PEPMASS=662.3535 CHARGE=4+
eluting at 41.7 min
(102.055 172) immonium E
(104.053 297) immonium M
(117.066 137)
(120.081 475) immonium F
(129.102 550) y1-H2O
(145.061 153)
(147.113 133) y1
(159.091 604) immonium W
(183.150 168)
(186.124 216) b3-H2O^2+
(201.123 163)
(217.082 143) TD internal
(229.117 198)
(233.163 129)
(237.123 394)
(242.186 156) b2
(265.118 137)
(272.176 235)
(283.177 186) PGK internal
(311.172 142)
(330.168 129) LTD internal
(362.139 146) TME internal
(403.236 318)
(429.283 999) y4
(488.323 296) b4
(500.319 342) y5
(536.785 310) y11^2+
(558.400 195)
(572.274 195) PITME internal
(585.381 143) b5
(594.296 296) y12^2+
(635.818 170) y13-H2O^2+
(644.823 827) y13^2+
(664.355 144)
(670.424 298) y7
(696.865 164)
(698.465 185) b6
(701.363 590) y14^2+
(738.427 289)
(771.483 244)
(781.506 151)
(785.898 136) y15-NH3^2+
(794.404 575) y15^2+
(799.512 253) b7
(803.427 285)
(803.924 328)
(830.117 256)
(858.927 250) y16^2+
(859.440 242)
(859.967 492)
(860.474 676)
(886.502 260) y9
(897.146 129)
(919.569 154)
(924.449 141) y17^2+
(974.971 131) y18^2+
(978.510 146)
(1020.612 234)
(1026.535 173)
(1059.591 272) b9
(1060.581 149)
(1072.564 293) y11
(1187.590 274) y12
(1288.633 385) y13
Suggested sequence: LKFVPITMEWLTDGEDTGLAPGKK
Conf.: 99%
Other candidates: none close
Calculated mass: 2645.3775 Da; Bond coverage: 16 of 23; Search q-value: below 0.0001; From protein: exo-alpha-sialidase (Amuc_0625, B2UPI5); Taxon: Akkermansia muciniphila; Neutral mass: 2645.385 Da; Order taken from the database: L1-K2, F3-V4, G14-E15, D16-T17, G18-L19, P21-K23

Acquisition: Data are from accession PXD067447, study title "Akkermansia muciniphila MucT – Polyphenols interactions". Organism: Akkermansia muciniphila ATCC BAA-835. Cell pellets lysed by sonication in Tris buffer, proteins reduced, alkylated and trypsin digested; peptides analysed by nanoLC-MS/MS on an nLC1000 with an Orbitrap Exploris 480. Sample conditions: strain: MucT (ATCC BAA-835); material: cells; medium: basal medium; treatment: vehicle control; time: 21 h. For digestion, trypsin was used. Spectra from Orbitrap Exploris 480, fragmentation method HCD.